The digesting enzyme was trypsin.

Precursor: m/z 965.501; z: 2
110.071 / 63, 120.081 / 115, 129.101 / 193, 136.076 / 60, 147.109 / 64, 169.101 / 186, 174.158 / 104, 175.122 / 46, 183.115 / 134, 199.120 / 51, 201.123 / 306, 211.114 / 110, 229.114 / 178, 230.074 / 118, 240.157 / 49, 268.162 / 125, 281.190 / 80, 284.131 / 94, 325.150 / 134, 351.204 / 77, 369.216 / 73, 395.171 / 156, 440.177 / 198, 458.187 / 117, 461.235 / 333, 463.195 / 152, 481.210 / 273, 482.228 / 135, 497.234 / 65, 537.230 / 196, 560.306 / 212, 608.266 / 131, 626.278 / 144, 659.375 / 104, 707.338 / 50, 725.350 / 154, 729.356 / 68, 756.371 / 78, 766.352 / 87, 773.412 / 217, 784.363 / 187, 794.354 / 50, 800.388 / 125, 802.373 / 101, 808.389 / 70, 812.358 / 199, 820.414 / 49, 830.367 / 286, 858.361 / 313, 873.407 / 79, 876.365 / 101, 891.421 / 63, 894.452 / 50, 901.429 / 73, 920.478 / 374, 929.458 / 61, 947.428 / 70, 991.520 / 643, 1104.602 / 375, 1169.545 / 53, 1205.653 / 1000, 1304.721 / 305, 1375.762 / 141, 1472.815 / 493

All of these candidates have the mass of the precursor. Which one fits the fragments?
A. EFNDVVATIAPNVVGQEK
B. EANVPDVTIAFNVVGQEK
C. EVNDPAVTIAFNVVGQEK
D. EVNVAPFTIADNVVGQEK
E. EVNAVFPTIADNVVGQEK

C, sequence EVNDPAVTIAFNVVGQEK. Totals of matched b and y ions: 4 for A, 11 for B, 15 for C, 5 for D and 5 for E.

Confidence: secure, 99%
What each peak is: imm F at 120.081; y1-H2O+ at 129.101; a2+ at 201.123; b2+ at 229.114; b3-H2O+ at 325.150; internal-PAVT at 369.216; b4-H2O+ at 440.177; b4+ at 458.187; y4+ at 461.235; b5-H2O+ at 537.230; y5+ at 560.306; b6-H2O+ at 608.266; b6+ at 626.278; y6+ at 659.375; b7-H2O+ at 707.338; b7+ at 725.350; y7+ at 773.412; b8-H2O+ at 808.389; y8+ at 920.478; y9+ at 991.520; y10+ at 1104.602; y11+ at 1205.653; y12+ at 1304.721; y13+ at 1375.762; y14+ at 1472.815